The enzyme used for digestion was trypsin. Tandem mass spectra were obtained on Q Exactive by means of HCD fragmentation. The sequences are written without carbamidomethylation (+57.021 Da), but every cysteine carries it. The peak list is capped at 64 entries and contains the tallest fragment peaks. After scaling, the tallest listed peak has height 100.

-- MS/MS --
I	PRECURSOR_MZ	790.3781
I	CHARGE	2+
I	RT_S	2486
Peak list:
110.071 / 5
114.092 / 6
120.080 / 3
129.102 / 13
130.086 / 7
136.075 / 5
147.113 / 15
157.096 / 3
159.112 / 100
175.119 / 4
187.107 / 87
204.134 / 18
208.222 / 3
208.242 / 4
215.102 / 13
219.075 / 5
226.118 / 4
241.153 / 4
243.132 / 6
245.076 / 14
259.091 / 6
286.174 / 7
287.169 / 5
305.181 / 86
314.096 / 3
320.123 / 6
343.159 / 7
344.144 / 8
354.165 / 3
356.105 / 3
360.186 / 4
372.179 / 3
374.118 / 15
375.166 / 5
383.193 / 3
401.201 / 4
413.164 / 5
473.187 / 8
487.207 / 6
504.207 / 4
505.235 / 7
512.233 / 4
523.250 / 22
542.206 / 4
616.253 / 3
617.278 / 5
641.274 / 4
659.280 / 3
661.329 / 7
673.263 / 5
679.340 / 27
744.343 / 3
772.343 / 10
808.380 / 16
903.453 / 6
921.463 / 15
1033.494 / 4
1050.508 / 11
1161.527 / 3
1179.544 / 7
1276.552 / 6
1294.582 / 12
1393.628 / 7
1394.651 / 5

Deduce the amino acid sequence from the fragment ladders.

Precursor: m/z 790.3781; charge: 2+; neutral mass: 1578.742 Da.

With water plus a proton (19.018) as the starting point, the y ladder from the C-terminus reads:
y1 147.113: +128.095 = K
y2 204.134: +57.021 = G
y3 305.181: +101.047 = T
y? 523.250: +218.069 = a gap that could be A + M(+15.99), or M + S
y? 679.340: +156.090 = a gap that could be R, or G + V
y? 808.380: +129.040 = E
y? 921.463: +113.083 = L/I
y? 1050.508: +129.045 = E
y? 1179.544: +129.036 = E
y? 1294.582: +115.038 = D
Last y ion to MH+: 285.17 = a gap that could be V + W

We read the b series from the N-terminus, starting from a proton (1.007):
b2 187.107: +186.100 = a gap that could be S + V
b3 286.174: +99.067 = V
b4 401.201: +115.027 = D
b6 659.280: +258.079 = tentatively E + E

What the steps support is <gap 186.100>VDEELE<gap 156.090><gap 218.069>TGK; they leave the rest open. Read L as L or I.

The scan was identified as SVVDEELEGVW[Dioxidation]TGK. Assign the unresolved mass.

- SV: calculated 186.100, observed 186.100
- GV: calculated 156.090, observed 156.090
- W[Dioxidation]: calculated 218.069, observed 218.069
The peptide's calculated mass is 1578.741 Da.

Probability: 0.90
Assigned peaks:
m/z 147.113: y1
m/z 204.134: y2
m/z 305.181: y3
m/z 523.250: y4
m/z 679.340: y6
m/z 808.380: y7
m/z 921.463: y8
m/z 1050.508: y9
m/z 1179.544: y10
m/z 1294.582: y11
m/z 187.107: b2
m/z 286.174: b3
m/z 401.201: b4
m/z 659.280: b6
m/z 129.102: y1-18
m/z 130.086: y1-17
m/z 287.169: y3-18
m/z 505.235: y4-18
m/z 661.329: y6-18
m/z 903.453: y8-18
m/z 1161.527: y10-18
m/z 383.193: b4-18
m/z 512.233: b5-18
m/z 641.274: b6-18
m/z 159.112: a2
m/z 157.096: internal-GV
m/z 215.102: internal-VD
m/z 243.132: internal-EL
m/z 245.076: internal-DE
m/z 259.091: internal-EE
m/z 320.123: internal-W[Dioxidation]T
m/z 344.144: internal-VDE
m/z 356.105: internal-DEE-18
m/z 374.118: internal-DEE
m/z 375.166: internal-GVW[Dioxidation]
m/z 473.187: internal-VDEE
m/z 504.207: internal-EGVW[Dioxidation]